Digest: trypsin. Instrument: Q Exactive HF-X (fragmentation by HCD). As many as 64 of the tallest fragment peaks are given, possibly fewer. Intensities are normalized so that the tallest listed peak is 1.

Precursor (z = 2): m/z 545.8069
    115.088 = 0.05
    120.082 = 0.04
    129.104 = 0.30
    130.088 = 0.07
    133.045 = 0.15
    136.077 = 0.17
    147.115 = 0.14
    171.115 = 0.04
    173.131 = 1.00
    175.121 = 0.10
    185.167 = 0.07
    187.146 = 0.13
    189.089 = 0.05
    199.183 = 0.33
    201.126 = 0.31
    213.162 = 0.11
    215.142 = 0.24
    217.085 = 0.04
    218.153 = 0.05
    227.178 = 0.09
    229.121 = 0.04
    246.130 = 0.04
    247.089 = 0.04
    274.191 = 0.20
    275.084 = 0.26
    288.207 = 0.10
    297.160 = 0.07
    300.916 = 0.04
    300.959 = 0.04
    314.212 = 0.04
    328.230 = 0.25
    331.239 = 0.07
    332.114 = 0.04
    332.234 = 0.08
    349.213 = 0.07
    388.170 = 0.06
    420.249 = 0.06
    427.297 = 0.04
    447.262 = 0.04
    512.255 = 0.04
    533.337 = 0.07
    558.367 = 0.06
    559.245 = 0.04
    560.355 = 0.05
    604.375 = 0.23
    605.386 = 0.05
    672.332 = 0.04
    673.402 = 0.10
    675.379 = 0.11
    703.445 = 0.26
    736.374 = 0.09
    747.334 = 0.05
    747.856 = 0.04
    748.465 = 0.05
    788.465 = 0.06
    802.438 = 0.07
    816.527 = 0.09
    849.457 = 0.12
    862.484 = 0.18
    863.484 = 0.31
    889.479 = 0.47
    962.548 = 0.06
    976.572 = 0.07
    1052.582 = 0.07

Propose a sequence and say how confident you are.
GGC(+57.02)LVALATTK
Conf.: 99%
Alternative assignments: none found

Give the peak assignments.
129.104 [y1-H2O], 130.088 [y1-NH3], 133.045 [immonium C(cam)], 147.115 [y1], 247.089 [a3], 275.084 [b3], 349.213 [y3], 388.170 [b4], 420.249 [y4], 533.337 [y5], 604.375 [y6], 703.445 [y7], 816.527 [y8], 976.572 [y9]